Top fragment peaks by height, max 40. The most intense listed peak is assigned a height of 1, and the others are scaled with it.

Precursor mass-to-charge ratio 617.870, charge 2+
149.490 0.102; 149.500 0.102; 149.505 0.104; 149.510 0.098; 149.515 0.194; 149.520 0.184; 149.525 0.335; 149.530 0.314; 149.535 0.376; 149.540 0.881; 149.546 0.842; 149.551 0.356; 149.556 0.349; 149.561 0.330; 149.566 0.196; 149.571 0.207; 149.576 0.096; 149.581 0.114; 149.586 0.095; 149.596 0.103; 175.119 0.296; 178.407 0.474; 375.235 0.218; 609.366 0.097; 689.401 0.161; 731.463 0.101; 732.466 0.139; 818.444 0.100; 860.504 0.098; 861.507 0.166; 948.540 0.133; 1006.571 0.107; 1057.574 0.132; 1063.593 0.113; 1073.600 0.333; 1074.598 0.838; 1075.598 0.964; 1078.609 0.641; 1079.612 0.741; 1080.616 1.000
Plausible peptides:
1. [+304.2071]-LEALESLR (prob. 70%)
2. [+304.2071]-LAELELSR (prob. 20%)
Peak labels, assuming the first:
  175.119 y1
  375.235 y3
  609.366 precursor-NH3++
  731.463 b4
  860.504 b5

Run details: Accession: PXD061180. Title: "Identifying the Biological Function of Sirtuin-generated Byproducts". The sample was prepared from Homo sapiens. Experimental condition: strain: HCT116; material: cell lysate; extract: soluble fraction after 48-58 °C heat gradient; multiplexed treatments: water control, O-acetyl-ADP-ribose, ADP-ribose, nicotinamide, NAD, AMP (1 mM each). Enzyme: trypsin. Tandem mass spectra were obtained on Orbitrap Fusion Lumos by means of HCD fragmentation.